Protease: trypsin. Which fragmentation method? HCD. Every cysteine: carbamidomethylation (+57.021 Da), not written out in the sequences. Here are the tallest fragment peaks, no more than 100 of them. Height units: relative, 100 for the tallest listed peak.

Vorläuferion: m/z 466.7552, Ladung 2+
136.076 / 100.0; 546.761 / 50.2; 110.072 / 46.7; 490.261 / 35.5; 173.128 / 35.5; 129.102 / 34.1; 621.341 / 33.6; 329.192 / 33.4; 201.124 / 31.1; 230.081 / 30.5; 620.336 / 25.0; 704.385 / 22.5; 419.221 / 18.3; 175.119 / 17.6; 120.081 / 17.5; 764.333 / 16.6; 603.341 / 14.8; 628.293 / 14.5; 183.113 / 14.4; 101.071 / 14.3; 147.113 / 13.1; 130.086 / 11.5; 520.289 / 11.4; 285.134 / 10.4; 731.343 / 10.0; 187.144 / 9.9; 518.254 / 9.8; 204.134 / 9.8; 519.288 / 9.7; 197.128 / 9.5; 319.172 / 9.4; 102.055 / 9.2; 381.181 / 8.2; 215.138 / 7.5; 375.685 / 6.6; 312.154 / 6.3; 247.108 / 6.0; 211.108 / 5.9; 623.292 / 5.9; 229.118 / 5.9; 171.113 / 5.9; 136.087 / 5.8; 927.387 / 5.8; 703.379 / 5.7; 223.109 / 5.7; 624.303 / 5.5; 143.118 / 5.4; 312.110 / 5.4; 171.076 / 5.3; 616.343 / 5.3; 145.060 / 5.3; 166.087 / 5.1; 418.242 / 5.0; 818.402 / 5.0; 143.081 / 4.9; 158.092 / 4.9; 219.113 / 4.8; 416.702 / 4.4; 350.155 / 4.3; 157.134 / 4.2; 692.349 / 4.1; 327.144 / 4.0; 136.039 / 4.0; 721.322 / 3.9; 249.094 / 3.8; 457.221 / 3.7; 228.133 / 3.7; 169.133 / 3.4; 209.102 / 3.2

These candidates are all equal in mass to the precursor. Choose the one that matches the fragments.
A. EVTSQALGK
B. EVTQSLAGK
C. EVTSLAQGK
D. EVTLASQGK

It's D: EVTLASQGK.

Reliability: very high, 99%
Peak identities:
- 490.261: y5
- 129.102: y1-H2O
- 201.124: a2
- 704.385: y7
- 419.221: y4
- 603.341: y6
- 101.071: Q immonium
- 147.113: y1
- 130.086: y1-NH3
- 204.134: y2
- 102.055: a1
- 312.154: b3-H2O
- 211.108: b2-H2O
- 229.118: b2